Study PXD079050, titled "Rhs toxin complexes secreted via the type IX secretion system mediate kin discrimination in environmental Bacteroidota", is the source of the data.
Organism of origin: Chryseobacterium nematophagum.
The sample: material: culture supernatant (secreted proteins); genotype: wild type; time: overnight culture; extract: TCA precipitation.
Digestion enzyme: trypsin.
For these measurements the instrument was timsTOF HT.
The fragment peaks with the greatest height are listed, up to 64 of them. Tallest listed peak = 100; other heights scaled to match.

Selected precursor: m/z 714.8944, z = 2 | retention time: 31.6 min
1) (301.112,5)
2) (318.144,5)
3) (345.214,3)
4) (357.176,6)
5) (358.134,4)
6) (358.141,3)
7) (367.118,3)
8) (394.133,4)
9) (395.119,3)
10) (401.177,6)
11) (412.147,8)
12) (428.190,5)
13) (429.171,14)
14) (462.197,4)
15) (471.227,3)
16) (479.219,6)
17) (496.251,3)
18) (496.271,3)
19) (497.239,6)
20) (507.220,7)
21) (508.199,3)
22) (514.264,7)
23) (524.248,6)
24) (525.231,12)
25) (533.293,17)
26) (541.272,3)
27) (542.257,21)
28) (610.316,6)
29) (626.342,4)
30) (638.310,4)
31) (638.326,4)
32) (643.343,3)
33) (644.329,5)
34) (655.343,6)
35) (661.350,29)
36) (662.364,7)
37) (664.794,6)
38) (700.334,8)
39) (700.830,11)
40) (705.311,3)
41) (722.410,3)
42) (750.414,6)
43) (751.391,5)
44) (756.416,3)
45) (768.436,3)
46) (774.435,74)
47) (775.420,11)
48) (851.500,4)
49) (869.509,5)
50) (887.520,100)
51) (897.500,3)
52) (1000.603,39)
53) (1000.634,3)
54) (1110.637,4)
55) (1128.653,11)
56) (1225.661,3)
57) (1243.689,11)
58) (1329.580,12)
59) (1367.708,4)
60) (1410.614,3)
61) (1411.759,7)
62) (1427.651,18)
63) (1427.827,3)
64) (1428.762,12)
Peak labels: 345.214 (y3), 533.293 (y5), 661.350 (y6), 774.435 (y7), 887.520 (y8), 1000.603 (y9), 1128.653 (y10), 1243.689 (y11), 301.112 (b3), 429.171 (b4), 542.257 (b5), 655.343 (b6), 643.343 (y6-18), 644.329 (y6-17), 756.416 (y7-18), 869.509 (y8-18), 412.147 (b4-17), 524.248 (b5-18), 525.231 (b5-17), 638.310 (b6-17), 750.414 (b7-18), 751.391 (b7-17), 401.177 (a4), 514.264 (a5), 1428.762 (parent), 357.176 (int N(+0.98)QI), 358.134 (int NN(+0.98)Q)
Candidate sequences:
  ANN(+0.98)QIILQTSTPK (80%)
  AN(+0.98)NQIILQTSTPK (15%)
From protein: DUF4403 family protein (D1632_02545, A0A3M7LI18)
Taxon: Chryseobacterium nematophagum